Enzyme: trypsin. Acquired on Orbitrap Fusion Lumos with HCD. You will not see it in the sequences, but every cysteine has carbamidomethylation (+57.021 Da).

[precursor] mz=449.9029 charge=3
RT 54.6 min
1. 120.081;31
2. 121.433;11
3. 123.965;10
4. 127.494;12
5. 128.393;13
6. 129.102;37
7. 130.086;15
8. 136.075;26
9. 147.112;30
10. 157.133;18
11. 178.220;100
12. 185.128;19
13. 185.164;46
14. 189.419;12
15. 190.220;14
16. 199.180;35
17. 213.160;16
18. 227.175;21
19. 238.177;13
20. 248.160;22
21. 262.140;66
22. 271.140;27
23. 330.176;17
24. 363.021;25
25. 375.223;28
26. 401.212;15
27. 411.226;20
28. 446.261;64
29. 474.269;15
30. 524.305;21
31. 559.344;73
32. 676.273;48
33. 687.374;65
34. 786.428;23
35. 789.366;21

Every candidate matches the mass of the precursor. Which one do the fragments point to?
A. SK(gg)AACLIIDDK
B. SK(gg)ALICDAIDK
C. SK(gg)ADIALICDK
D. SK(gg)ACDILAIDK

SK(gg)ACDILAIDK (D).

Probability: 99%
Assignments: 147.112 is y1 +K; 262.140 is y2 +D; 375.223 is y3 +I; 446.261 is y4 +A; 559.344 is y5 +L; 330.176 is b2 +SK(gg); 401.212 is b3 +A; 676.273 is b5 +CD; 129.102 is y1-H2O; 130.086 is y1-NH3